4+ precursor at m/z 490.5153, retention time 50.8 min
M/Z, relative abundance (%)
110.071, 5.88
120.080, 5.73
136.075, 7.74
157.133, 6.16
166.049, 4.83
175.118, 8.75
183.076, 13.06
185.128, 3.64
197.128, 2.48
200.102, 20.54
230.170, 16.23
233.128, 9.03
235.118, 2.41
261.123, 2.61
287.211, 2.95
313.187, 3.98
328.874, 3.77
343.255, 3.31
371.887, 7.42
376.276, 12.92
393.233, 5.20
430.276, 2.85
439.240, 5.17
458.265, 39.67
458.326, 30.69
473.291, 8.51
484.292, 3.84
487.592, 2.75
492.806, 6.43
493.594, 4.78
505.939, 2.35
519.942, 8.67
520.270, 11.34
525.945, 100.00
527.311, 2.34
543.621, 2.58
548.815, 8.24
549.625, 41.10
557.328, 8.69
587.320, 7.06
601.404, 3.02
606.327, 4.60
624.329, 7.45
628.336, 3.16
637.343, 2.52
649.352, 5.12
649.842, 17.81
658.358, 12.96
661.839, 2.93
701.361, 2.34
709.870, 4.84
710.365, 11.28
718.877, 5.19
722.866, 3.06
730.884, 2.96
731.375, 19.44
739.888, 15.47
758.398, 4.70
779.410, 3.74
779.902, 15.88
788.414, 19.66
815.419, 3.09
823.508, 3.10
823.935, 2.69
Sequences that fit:
- AQLAPYSDELRERLAAR	99%
Modified residues: none
Theoretical neutral mass: 1958.0334 Da
Explained intensity: 64%
Backbone bonds with an ion: 10 of 16
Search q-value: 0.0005
Source protein: Apolipoprotein A-I (APOA1, A0ABI7YH13)
Position in protein: 234-250
Neutral mass: 1958.032 Da
Residues the ladder does not order: A1-Q2, L10-R13, L14-A16
Assignments: 175.118 -> y1, 430.276 -> y4, 492.806 -> y8 2+, 328.874 -> y8 3+, 557.328 -> y9 2+, 371.887 -> y9 3+, 658.358 -> y11 2+, 439.240 -> y11 3+, 739.888 -> y12 2+, 493.594 -> y12 3+, 788.414 -> y13 2+, 525.945 -> y13 3+, 823.935 -> y14 2+, 549.625 -> y14 3+, 587.320 -> y15 3+, 200.102 -> b2, 313.187 -> b3, 731.375 -> b7, 484.292 -> y8-NH3 2+, 548.815 -> y9-NH3 2+, 606.327 -> y10-NH3 2+, 649.352 -> y11-H2O 2+, 649.842 -> y11-NH3 2+, 730.884 -> y12-H2O 2+, 779.410 -> y13-H2O 2+, 779.902 -> y13-NH3 2+, 815.419 -> y14-NH3 2+, 183.076 -> b2-NH3, 157.133 -> internal-LA-CO, 185.128 -> internal-LA, 233.128 -> internal-PY-CO, 261.123 -> internal-PY, 136.075 -> imm Y

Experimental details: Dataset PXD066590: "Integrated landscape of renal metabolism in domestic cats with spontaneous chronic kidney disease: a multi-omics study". Sample origin: Felis catus. The study profiles metabolic reprogramming in the kidneys of domestic cats with spontaneous chronic kidney disease, comparing healthy controls, early-stage (IRIS 1/2) and late-stage (IRIS 3/4) CKD. Renal cortex and medulla proteomes were measured with TMT 6-plex multiplexing, with pooled reference channels in every set, alongside serum metabolomics and tissue RNA-seq. Sample conditions: material: kidney medulla. Enzymatic digestion was performed using trypsin. The mass spectrometer was Orbitrap Fusion Lumos.